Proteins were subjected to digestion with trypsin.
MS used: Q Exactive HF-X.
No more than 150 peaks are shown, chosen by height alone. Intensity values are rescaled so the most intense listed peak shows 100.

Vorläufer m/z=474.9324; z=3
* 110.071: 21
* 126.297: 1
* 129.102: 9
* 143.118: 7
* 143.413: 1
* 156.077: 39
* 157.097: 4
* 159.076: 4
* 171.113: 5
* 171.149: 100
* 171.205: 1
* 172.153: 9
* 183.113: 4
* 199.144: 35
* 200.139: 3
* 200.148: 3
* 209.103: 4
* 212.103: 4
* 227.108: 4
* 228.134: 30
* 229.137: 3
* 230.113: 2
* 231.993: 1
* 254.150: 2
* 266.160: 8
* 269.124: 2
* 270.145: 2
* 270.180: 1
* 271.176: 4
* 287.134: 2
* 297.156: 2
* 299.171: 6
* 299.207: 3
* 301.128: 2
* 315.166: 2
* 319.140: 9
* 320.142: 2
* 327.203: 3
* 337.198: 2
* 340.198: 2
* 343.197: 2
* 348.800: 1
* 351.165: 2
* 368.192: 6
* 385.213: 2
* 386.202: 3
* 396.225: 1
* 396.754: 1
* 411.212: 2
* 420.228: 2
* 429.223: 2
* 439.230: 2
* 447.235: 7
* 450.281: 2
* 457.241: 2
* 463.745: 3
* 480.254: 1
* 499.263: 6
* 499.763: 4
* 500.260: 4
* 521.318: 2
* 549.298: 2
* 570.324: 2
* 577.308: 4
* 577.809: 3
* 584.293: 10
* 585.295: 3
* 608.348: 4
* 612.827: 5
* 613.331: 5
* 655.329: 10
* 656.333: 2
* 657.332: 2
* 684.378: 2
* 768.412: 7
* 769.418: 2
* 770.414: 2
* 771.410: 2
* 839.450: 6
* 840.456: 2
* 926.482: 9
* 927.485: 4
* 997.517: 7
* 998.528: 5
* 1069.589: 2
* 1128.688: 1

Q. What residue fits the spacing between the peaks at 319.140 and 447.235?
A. The match is lysine (K): gap 128.095, residue mass 128.095.

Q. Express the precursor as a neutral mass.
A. (m/z − 1.00728) × 3 = 1421.775 Da.

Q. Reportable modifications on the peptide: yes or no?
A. No modification to report.

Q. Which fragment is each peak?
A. 156.077 is y1+; 319.140 is y2+; 447.235 is y3+; 584.293 is y4+; 655.329 is y5+; 768.412 is y6+; 839.450 is y7+; 420.228 is y7++; 926.482 is y8+; 463.745 is y8++; 997.517 is y9+; 499.263 is y9++; 577.308 is y11++; 612.827 is y12++; 199.144 is b2+; 270.180 is b3+; 327.203 is b4+; 301.128 is y2-H2O+; 429.223 is y3-H2O+; 171.149 is a2+; 299.207 is a4+; 129.102 is internal GV-CO; 143.118 is internal VA-CO; 157.097 is internal GV; 159.076 is internal AS; 171.113 is internal VA; 209.103 is internal AH; 212.103 is internal ASA-H2O; 228.134 is internal VAG; 230.113 is internal ASA; 266.160 is internal HK; 299.171 is internal AGVA; 315.166 is internal GVAS; 337.198 is internal AHK; 343.197 is internal ASAL; 450.281 is internal LAHK; 500.260 is internal AHKY; 110.071 is immonium H; 172.153 is a2+ M+1; 200.148 is b2+ M+1; 229.137 is internal VAG M+1; 320.142 is y2+ M+1; 499.763 is y9++ M+1; 577.809 is y11++ M+1; 585.295 is y4+ M+1; 613.331 is y12++ M+1; 656.333 is y5+ M+1; 657.332 is y5+ M+2; 769.418 is y6+ M+1; 840.456 is y7+ M+1; 927.485 is y8+ M+1; 998.528 is y9+ M+1

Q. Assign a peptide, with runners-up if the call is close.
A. VVAGVASALAHKYH [99%]

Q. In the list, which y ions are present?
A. y1, y2, y3, y4, y5, y6, y7, y8, y9, y11 and y12.

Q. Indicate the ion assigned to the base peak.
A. m/z 171.149, ion a2+, the first 2 residues (VV), charge 1+, minus CO.